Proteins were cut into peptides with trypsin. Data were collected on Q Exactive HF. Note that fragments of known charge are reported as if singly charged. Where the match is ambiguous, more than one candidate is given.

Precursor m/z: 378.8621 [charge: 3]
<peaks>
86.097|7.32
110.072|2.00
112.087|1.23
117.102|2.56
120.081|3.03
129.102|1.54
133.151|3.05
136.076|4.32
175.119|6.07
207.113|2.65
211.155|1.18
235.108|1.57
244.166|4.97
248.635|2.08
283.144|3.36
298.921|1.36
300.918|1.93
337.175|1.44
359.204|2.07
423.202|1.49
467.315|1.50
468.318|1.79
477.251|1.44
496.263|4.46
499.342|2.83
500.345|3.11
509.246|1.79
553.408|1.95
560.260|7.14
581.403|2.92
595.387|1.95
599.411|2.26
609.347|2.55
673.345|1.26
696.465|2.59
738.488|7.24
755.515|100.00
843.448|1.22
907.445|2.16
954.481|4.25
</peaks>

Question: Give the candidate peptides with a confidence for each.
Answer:
1. VQSFIHM[Oxidation]TR, very high

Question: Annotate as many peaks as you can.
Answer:
175.12: y1
423.20: y3
560.26: y4
673.35: y5
337.18: y5^2+
907.45: y7
359.20: y3-64
496.26: y4-64
609.35: y5-64
843.45: y7-64
509.25: y8-18^2+
86.10: immonium L/I
110.07: immonium H
112.09: immonium R-17
120.08: immonium F